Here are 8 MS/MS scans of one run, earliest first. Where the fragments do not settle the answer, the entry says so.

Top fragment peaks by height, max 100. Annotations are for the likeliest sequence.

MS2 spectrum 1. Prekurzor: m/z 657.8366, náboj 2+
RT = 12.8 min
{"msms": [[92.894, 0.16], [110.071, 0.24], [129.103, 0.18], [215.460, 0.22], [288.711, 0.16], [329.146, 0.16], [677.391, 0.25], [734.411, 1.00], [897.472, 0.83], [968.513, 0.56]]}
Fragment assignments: 329.146 is b4-H2O, 677.391 is y6, 734.411 is y7, 897.472 is y8, 968.513 is y9
Peptide candidates: {"SSATAYGSTVSKR": "90%"}
Mass error: +0.8 ppm | Matched intensity: 74% | Neutral mass: 1313.659 Da

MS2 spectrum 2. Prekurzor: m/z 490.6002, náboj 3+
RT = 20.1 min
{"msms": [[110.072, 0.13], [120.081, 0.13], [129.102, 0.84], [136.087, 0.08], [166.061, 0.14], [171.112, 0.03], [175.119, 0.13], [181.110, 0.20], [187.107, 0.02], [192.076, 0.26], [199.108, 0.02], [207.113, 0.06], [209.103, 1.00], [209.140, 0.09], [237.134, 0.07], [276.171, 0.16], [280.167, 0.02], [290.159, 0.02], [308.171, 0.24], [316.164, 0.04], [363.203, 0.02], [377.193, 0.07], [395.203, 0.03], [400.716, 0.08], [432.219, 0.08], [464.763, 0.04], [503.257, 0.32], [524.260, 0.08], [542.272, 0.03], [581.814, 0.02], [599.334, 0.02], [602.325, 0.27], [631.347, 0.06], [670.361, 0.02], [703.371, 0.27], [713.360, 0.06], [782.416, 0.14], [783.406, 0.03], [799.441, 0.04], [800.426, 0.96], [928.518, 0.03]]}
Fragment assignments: 110.072 is immonium H, 120.081 is immonium F, 171.112 is internal VA, 175.119 is y1, 181.110 is a2, 187.107 is internal VS, 199.108 is internal PT, 209.103 is b2, 209.140 is internal HV-CO, 237.134 is internal HV, 276.171 is internal FK, 290.159 is b3-H2O, 308.171 is b3, 363.203 is internal SFK, 377.193 is b4-H2O, 395.203 is b4, 400.716 is y7++, 432.219 is y3, 464.763 is y8++, 503.257 is y4, 524.260 is b5-H2O, 542.272 is b5, 581.814 is y10++, 602.325 is y5, 631.347 is y11++, 670.361 is b6, 703.371 is y6, 782.416 is y7-H2O, 783.406 is y7-NH3, 800.426 is y7, 928.518 is y8
Peptide candidates: {"AHVSFKPTVAQQ[Deamidated]R": "60%", "AHVSFKPTVAQ[Deamidated]QR": "40%"}
Positional isomers that this scan does not fully resolve.
Neutral mass: 1468.779 Da

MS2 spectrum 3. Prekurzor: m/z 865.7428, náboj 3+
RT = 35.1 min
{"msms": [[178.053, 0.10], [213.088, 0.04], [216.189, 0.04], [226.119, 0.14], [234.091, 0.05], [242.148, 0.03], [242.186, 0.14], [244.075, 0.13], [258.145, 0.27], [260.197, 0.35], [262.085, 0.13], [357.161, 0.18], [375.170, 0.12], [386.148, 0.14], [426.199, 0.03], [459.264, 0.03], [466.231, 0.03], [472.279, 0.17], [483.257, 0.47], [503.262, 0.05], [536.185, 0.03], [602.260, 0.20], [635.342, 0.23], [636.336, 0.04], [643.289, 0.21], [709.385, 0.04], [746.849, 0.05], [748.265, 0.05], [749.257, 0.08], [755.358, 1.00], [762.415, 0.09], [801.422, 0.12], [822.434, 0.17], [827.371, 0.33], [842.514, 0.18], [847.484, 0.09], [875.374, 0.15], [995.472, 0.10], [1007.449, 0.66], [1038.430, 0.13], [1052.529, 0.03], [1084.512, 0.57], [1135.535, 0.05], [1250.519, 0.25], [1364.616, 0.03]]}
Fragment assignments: no ion series assigned
Peptide candidates: no reliable match
Neutral mass: 2594.207 Da

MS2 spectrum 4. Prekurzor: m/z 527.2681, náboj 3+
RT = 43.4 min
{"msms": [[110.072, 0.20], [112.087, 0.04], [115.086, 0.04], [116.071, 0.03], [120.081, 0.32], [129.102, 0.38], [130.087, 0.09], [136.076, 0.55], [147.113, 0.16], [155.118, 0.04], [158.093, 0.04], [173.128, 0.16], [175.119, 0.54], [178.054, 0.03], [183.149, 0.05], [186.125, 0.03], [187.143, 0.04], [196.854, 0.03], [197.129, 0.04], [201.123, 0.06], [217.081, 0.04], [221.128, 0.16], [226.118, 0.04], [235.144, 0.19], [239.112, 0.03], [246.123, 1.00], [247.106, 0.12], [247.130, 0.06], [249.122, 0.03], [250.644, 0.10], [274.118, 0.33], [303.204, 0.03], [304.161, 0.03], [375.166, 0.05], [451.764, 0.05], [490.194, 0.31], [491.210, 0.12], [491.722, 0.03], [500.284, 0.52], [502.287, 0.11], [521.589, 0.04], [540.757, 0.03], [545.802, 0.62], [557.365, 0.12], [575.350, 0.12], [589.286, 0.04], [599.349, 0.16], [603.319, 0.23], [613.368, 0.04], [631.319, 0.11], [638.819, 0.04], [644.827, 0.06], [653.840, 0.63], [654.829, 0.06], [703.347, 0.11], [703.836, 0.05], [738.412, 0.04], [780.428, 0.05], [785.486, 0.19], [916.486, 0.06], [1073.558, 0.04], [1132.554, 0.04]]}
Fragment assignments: 112.087 is immonium R-NH3, 120.081 is immonium F, 136.076 is immonium Y, 158.093 is y1-NH3, 175.119 is y1, 197.129 is internal VP, 221.128 is internal TF-CO, 247.106 is internal YT[Dehydrated], 249.122 is internal TF, 250.644 is y4++, 274.118 is b2-H2O, 304.161 is y2, 375.166 is b3, 451.764 is y7++, 490.194 is b4, 500.284 is y4, 502.287 is y8++, 521.589 is prec-NH3+++, 540.757 is b9++, 545.802 is y9++, 589.286 is b10++, 599.349 is y5, 603.319 is y10++, 638.819 is b11++, 644.827 is y11++, 703.347 is b12++, 1073.558 is y9-NH3
Peptide candidates: {"QYT[Dehydrated]DSTFRVPVER": "35%"}
Neutral mass: 1578.782 Da

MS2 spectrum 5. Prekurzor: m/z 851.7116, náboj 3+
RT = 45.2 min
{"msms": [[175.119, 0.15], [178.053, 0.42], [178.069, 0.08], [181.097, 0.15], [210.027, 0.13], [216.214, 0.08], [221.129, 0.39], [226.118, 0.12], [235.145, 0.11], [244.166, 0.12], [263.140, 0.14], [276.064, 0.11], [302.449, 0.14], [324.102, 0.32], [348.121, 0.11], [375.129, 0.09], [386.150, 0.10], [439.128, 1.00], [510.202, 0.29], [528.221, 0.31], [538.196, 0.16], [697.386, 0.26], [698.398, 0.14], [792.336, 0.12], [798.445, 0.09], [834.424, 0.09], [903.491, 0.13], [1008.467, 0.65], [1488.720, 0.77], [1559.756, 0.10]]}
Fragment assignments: 226.118 is internal PQ, 244.166 is y2, 276.064 is internal C[Carbamidomethyl]D, 324.102 is b2, 386.150 is internal PQC[Carbamidomethyl], 439.128 is b3, 510.202 is a4, 528.221 is internal PQC[Carbamidomethyl]AA, 538.196 is b4, 697.386 is y6, 1008.467 is y18++, 1488.720 is y13, 1559.756 is y14
Peptide candidates: {"YC[Carbamidomethyl]DVPQC[Carbamidomethyl]AAPSFDC[Carbamidomethyl]GKPQVEPK": "90%"}
Mass error: -0.2 ppm | Matched intensity: 63% | Neutral mass: 2552.113 Da

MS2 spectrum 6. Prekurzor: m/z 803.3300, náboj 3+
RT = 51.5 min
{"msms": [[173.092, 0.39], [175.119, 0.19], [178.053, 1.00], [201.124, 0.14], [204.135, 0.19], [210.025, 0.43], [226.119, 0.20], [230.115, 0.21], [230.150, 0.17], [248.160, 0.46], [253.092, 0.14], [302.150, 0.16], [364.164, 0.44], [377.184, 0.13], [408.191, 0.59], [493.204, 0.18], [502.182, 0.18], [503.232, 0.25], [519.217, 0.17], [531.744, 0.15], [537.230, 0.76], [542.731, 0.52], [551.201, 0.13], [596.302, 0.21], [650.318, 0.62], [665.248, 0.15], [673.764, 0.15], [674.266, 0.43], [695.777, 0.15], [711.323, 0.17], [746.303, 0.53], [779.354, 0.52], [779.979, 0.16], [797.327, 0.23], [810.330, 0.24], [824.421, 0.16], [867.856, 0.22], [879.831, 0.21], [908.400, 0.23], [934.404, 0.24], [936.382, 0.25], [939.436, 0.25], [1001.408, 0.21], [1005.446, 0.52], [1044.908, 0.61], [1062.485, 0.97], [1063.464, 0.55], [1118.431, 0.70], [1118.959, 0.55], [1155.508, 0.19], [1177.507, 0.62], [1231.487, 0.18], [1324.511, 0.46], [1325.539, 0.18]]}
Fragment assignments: 173.092 is b2, 201.124 is internal SL, 230.150 is y2-H2O, 248.160 is y2, 302.150 is b3-H2O, 377.184 is b4, 408.191 is y3, 503.232 is y8++, 519.217 is y4-H2O, 531.744 is y9++, 537.230 is y4, 650.318 is y5, 673.764 is b12++, 674.266 is b6, 779.354 is y6, 797.327 is prec-H2O+++, 867.856 is y15++, 879.831 is b16++, 908.400 is y7, 936.382 is b17++, 1005.446 is y8, 1044.908 is y18++, 1062.485 is y9, 1118.431 is y19++, 1177.507 is y10, 1231.487 is b11
Peptide candidates: {"ATFGC[Carbamidomethyl]HDGYSLDGPEEIEC[Carbamidomethyl]TK + a sodium ion in place of a proton (+21.982 Da) (site open)": "90%"}
Neutral mass: 2406.968 Da

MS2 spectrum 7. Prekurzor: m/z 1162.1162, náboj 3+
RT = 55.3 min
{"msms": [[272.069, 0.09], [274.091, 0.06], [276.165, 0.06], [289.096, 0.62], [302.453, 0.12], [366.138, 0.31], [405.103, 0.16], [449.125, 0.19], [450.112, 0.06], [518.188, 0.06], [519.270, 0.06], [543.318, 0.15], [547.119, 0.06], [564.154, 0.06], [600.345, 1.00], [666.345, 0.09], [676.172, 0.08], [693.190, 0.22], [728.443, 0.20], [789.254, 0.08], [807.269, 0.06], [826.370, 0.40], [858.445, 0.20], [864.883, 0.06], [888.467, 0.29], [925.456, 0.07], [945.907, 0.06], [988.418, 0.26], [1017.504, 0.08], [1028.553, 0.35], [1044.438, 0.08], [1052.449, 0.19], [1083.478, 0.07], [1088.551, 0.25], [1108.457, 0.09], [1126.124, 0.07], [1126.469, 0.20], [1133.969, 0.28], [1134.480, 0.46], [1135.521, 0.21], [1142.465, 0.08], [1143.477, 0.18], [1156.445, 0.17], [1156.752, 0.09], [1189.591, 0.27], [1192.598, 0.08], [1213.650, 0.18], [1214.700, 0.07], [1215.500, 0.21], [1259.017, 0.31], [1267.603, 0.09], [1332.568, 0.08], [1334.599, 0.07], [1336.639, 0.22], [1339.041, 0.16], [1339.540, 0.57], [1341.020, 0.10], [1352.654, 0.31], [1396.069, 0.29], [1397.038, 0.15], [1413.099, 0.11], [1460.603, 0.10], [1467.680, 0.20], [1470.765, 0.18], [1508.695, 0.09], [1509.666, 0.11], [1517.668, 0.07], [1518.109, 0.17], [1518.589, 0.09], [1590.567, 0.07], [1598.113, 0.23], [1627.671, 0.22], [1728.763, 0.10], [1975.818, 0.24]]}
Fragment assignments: 272.069 is b2-NH3, 276.165 is y2, 289.096 is b2, 405.103 is internal C[Carbamidomethyl]DE, 449.125 is b3, 518.188 is internal C[Carbamidomethyl]DEL, 547.119 is b4-NH3, 564.154 is b4, 600.345 is y5, 676.172 is b5-NH3, 693.190 is b5, 728.443 is y6, 789.254 is b6-NH3, 864.883 is y14++, 888.467 is y7, 988.418 is y16++, 1017.504 is y8, 1044.438 is y17-NH3++, 1088.551 is y9, 1134.480 is y18++, 1189.591 is y10, 1339.540 is y21++, 1352.654 is y11, 1396.069 is y22++, 1460.603 is y23++, 1467.680 is y12, 1518.109 is y24++, 1598.113 is y25++, 1728.763 is y14, 1975.818 is y16
Peptide candidates: {"C[Carbamidomethyl]QC[Carbamidomethyl]DELC[Carbamidomethyl]SYYQ[Deamidated]SC[Carbamidomethyl]C[Carbamidomethyl]TDYTAEC[Carbamidomethyl]KPQVTR at M+1": "90%"}
Matched intensity: 52% | Neutral mass: 3483.327 Da (M+1 peak)

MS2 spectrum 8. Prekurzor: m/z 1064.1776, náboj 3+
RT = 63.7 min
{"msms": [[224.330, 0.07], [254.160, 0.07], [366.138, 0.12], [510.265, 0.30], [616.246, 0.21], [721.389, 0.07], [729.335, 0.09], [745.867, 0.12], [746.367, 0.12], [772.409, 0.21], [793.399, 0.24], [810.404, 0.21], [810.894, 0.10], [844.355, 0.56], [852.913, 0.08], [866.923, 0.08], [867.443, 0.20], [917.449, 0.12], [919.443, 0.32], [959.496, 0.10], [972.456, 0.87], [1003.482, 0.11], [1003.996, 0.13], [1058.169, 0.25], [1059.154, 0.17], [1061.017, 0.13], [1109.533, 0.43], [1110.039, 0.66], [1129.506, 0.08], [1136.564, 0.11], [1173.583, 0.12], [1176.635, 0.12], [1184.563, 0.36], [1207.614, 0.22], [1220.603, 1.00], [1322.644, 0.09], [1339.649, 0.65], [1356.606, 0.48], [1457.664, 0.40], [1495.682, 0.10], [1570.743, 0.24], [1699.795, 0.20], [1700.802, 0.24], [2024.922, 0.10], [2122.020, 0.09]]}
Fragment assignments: 254.160 is b2, 616.246 is b5, 721.389 is y6, 729.335 is b6, 745.867 is b13++, 746.367 is b13++ M+1, 810.404 is b14++, 844.355 is b7, 866.923 is b15++, 917.449 is b16++, 972.456 is b8, 1003.482 is b18++, 1003.996 is y18-NH3++, 1058.169 is prec-NH3+++, 1061.017 is y19++, 1109.533 is y20++, 1110.039 is y20++ M+1, 1173.583 is y21++, 1184.563 is y10, 1356.606 is y12, 1457.664 is y13, 1570.743 is y14, 1699.795 is y15, 1700.802 is y15 M+1
Peptide candidates: {"RPSC[Carbamidomethyl]DIDKPPPNIELTGN[Deamidated]GYNELTGQFR at M+1": "90%"}
Matched intensity: 58% | Neutral mass: 3189.511 Da (M+1 peak)

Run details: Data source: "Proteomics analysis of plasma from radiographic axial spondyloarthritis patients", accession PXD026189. Material from Homo sapiens was analysed. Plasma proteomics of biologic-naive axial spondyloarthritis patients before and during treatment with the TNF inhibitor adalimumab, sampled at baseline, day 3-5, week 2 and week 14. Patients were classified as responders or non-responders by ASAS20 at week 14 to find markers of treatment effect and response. Proteolysis: trypsin. The mass spectrometer was Q Exactive HF.